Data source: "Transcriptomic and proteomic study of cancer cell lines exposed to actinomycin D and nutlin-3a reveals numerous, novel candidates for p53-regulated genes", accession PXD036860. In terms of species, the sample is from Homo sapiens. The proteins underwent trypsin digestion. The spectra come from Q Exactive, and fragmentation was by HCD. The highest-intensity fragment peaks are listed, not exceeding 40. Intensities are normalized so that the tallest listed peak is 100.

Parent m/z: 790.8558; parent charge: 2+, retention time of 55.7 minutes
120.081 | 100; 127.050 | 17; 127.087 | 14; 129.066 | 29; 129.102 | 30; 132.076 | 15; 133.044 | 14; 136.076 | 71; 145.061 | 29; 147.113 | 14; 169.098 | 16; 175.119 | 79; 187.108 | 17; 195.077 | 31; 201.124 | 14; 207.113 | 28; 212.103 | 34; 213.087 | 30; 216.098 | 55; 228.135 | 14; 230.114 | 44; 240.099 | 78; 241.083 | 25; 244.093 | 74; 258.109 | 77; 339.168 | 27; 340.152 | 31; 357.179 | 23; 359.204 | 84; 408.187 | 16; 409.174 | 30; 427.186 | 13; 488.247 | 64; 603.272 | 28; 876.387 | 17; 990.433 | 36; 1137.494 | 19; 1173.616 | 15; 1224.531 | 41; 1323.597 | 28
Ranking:
1. QEVSFNC(+57.02)IDEPSR	99%
Taxon: Homo sapiens; Precursor neutral mass: 1579.697 Da; Residues the ladder does not order: Q1-E2, C7-I8, P11-S12
Peaks accounted for: 120.081: imm F; 133.044: imm C(cam); 169.098: internal-VS-H2O; 175.119: y1; 187.108: internal-VS; 230.114: a2; 240.099: b2-H2O; 241.083: b2-NH3; 258.109: b2; 339.168: b3-H2O; 340.152: b3-NH3; 357.179: b3; 359.204: y3; 427.186: b4-NH3; 488.247: y4; 603.272: y5; 876.387: y7; 990.433: y8; 1137.494: y9; 1224.531: y10; 1323.597: y11